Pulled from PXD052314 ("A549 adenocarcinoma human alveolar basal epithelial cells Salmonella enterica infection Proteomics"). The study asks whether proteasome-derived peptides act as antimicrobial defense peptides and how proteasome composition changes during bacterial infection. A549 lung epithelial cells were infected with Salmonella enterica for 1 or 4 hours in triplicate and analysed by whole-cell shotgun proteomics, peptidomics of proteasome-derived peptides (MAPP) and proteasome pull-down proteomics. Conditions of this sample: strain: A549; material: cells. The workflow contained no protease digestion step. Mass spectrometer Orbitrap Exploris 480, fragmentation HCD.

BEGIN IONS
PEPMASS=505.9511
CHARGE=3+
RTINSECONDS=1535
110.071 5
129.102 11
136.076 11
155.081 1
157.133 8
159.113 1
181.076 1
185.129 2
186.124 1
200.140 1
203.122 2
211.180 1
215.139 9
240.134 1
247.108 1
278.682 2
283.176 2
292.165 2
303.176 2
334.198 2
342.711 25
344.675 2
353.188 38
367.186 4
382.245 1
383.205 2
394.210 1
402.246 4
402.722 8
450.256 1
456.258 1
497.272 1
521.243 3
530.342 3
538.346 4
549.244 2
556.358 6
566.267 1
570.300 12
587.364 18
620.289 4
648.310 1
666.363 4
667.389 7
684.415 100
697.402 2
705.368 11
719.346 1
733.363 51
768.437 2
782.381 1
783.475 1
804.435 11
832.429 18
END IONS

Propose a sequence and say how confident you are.
AIDRNYVPGKVRQ [99%]

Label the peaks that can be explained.
y2 303.176 | y3 402.246 | y4 530.342 | y5 587.364 | y6 684.415 | y6^2 342.711 | y7 783.475 | y11^2 666.363 | b2 185.129 | b4 456.258 | b5 570.300 | b6 733.363 | b6^2 367.186 | b7 832.429 | y6-17 667.389 | y6-17^2 334.198 | a2 157.133 | a6 705.368 | a7 804.435 | int. PG 155.081 | int. GK 186.124 | int. PGK 283.176 | int. VPGK 382.245 | int. PGKVR 538.346 | int. DRNY 549.244 | imm(Y) 136.076